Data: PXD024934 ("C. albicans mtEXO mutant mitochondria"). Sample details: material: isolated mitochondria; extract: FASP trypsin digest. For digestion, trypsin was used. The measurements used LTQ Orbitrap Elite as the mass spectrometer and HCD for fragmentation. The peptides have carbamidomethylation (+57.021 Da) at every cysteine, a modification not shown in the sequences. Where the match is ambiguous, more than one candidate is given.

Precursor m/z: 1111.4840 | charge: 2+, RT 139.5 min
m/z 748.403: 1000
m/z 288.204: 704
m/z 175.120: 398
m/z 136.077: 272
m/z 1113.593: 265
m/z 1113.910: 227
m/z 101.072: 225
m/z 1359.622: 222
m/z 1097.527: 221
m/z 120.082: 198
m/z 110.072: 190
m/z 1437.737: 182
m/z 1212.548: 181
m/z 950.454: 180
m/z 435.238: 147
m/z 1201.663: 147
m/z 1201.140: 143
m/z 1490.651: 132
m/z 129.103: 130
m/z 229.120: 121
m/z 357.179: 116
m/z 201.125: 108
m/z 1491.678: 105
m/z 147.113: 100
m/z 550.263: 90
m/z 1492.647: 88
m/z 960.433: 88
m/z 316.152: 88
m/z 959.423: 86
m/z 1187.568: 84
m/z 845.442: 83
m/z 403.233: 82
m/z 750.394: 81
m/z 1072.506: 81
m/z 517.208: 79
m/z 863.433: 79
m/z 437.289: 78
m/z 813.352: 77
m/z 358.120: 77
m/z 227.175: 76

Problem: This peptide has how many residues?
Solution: Residue count: 18.

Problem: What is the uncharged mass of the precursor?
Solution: The calculation (m/z − 1.00728) × 2 returns 2220.953 Da.

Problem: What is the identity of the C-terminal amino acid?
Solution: R (arginine).

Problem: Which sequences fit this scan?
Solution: IDQCNTMFDFSDPTFDIR
Chance of being right: 0.99
Alternatives: none

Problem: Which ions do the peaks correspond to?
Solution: 101.072 [imm Q] | 120.082 [imm F] | 175.120 [y1] | 201.125 [a2] | 229.120 [b2] | 288.204 [y2] | 357.179 [b3] | 403.233 [y3] | 517.208 [b4] | 748.403 [y6] | 863.433 [y7] | 950.454 [y8] | 1097.527 [y9] | 1212.548 [y10] | 1359.622 [y11] | 1490.651 [y12]

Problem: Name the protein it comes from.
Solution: Serine/threonine-protein phosphatase 2A 56 kDa regulatory subunit (RTS1, Q59Q44), residues 289 to 306.

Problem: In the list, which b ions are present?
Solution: b2, b3 and b4.